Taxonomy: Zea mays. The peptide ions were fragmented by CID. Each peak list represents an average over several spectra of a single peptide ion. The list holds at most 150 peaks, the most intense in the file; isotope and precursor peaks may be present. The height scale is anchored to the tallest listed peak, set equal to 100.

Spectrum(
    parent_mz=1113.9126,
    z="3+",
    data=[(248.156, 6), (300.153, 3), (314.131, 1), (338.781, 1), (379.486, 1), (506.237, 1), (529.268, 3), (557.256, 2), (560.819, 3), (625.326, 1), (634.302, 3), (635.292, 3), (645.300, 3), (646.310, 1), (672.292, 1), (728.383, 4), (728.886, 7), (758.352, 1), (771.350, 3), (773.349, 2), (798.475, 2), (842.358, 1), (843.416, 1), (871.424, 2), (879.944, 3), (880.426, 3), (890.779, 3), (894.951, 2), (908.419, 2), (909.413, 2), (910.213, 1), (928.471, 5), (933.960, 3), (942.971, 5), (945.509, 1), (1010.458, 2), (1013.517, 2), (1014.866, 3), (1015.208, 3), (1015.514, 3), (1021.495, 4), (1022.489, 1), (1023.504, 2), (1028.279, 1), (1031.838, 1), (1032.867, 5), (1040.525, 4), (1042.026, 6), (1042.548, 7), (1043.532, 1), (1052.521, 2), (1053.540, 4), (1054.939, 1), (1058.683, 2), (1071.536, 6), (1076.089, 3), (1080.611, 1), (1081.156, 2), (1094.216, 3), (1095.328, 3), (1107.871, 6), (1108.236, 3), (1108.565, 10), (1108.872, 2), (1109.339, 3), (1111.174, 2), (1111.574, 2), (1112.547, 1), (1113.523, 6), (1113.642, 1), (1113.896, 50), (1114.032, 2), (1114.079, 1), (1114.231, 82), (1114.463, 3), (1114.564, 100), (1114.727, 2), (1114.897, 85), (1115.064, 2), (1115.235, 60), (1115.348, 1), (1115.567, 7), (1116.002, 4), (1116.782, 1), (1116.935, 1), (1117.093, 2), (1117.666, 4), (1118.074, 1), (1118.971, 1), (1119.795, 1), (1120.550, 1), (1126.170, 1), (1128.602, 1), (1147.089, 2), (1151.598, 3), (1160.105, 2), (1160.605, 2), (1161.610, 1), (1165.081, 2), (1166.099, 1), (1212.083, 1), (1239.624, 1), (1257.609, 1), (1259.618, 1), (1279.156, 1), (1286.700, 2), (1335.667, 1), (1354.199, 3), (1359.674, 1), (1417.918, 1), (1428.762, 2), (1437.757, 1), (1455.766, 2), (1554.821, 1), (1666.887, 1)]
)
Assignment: ALDWAIDNLLHHGDTLVVVHVLHHGAEETK (prob. 90%)
Modifications: none
Explained intensity: 64%
Bonds covered: 15 of 29
Stretches of unproven order: A1-L2, W4-A5, D7-G13, D14-L16, G25-A26, T29-K30
Peak annotations: precursor+++ 2nd isotope 1114.56, precursor+++ 3rd isotope 1114.90, precursor+++ isotope 1114.23, precursor+++ 1113.90, b10-NH3 1108.57, b13++ 728.89, b19++ 1042.03, precursor-H2O+++ 1107.87, y2 248.16, b17++ 942.97, y9 1021.50, y13++ 728.38, precursor-NH3+++ 1108.24, b21-NH3++ 1151.60, y7 771.35, a5 529.27, b3 300.15, b17-H2O++ 933.96, y6 634.30, y13 1455.77, b21++ isotope 1160.61, y28+++ 1052.52, b5 557.26, y8 908.42, b21++ 1160.11, y9 isotope 1022.49, y4 506.24, y24++ 1335.67, y10 1120.55, y13-H2O 1437.76, y11-H2O 1239.62, y11 1257.61, y14 1554.82